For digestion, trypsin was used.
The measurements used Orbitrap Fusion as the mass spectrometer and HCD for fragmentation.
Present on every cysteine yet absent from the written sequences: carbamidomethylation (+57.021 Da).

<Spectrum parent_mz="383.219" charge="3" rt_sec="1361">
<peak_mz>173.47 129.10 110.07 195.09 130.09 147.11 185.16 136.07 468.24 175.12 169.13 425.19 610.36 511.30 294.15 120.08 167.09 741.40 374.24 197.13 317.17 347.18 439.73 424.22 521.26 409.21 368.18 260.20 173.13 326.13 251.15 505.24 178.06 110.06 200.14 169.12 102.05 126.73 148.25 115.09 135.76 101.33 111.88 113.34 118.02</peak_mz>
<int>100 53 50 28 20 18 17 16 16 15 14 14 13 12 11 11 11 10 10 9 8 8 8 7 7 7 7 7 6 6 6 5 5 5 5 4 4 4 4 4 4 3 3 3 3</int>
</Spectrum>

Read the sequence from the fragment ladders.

The precursor's neutral mass is 1146.635 Da, given m/z 383.219 and charge 3+.

Take water plus a proton (19.018) as the start and read the y series from the C-terminus:
y1 147.11: +128.09 = K
y2 260.20: +113.09 = L/I
y3 374.24: +114.04 = N
y4 511.30: +137.06 = H
y5 610.36: +99.06 = V
y6 741.40: +131.04 = M
Last y ion to whole peptide (MH+): 406.24 = a gap that this step does not resolve

Partial sequence: <gap 406.24>MVHNLK. Leu and Ile weigh the same, so both are written L.

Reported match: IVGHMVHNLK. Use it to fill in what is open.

- IVGH: calculated 406.233, observed 406.24
Total: 1146.633 Da calculated, 1146.635 Da from the precursor.

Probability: 0.99
Interpreted peaks:
110.07: immonium H
129.10: y1-18
130.09: y1-17
147.11: y1
185.16: a2
260.20: y2
294.15: internal VGH
326.13: internal GHM
374.24: y3
425.19: internal VGHM
439.73: y7^2+
468.24: y8^2+
511.30: y4
610.36: y5
741.40: y6